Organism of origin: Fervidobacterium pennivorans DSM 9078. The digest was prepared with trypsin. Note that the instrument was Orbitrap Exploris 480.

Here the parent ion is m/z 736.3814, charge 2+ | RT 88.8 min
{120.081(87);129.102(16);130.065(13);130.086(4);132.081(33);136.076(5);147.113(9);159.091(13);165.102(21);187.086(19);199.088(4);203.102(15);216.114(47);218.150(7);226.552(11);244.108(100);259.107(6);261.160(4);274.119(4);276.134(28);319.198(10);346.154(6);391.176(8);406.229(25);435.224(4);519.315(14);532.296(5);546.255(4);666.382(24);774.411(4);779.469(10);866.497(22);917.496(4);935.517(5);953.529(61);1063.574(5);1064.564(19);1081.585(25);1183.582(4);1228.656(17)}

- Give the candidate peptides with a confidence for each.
  1) GWFQSSIFLSTAK (99%)

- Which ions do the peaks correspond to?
  147.11 y1+, 218.15 y2+, 319.20 y3+, 406.23 y4+, 519.32 y5+, 666.38 y6+, 779.47 y7+, 866.50 y8+, 953.53 y9+, 1081.59 y10+, 1228.66 y11+, 244.11 b2+, 391.18 b3+, 129.10 y1-H2O+, 130.09 y1-NH3+, 935.52 y9-H2O+, 1063.57 y10-H2O+, 1064.56 y10-NH3+, 532.30 y10-H2O++, 216.11 a2+, 261.16 int(IF), 276.13 int(FQ), 435.22 int(SSIF), 120.08 Imm-F, 159.09 Imm-W

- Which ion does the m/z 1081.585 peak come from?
  Peak at m/z 1081.585, assigned y10+: the last 10 residues (QSSIFLSTAK), charge 1+.

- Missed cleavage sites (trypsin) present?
  Zero missed sites.

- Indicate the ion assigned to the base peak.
  m/z 244.108: b2+, the first 2 residues (GW), charge 1+.